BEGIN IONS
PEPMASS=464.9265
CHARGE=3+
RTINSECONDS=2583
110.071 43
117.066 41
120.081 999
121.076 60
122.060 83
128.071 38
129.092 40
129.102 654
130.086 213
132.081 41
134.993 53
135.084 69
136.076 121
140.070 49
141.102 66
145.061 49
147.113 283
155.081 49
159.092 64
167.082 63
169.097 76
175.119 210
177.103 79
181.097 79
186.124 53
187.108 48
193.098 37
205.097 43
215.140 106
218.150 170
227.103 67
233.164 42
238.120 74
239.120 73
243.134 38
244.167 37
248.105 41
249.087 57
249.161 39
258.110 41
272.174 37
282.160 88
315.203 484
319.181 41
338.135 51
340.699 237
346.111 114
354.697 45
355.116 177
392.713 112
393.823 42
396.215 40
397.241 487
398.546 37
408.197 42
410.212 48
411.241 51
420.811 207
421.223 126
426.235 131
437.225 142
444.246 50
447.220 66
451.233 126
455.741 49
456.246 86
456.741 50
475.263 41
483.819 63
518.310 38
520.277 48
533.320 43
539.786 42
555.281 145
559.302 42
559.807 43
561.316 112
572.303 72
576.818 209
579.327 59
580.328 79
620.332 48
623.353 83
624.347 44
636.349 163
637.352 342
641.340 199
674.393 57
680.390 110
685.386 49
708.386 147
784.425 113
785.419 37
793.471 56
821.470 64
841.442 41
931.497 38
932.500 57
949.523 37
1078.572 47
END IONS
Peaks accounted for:
  147.113 y1
  218.150 y2
  315.203 y3
  444.246 y4
  572.303 y5
  685.386 y6
  559.302 y9(2+)
  623.353 y10(2+)
  561.316 b4
  708.386 b5
  354.697 b5(2+)
  821.470 b6
  411.241 b6(2+)
  949.523 b7
  475.263 b7(2+)
  1078.572 b8
  539.786 b8(2+)
  129.102 y1-H2O
  130.086 y1-NH3
  426.235 y4-H2O
  555.281 y5-NH3
  932.500 b7-NH3
  533.320 a4
  680.390 a5
  793.471 a6
  120.081 Imm-F
  559.807 y9(2+) 13C
Best hit: FKREFIQEPAK - high
Mods: none
Formula: C65H101N17O17
Theoretical neutral mass: 1391.7561 Da
Backbone bonds with an ion: 9 of 10
Protein's organism: Homo sapiens
Measured neutral mass: 1391.758 Da

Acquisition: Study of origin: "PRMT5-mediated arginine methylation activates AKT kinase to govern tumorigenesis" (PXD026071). The biological material was derived from Homo sapiens. Experimental condition: strain: HEK293T; material: cells; genotype: HA-AKT1 overexpression; time: 48 h post transfection; extract: HA immunoprecipitation, AKT1 gel band. The protease here was trypsin. Which instrument and fragmentation? Orbitrap Fusion Lumos and HCD.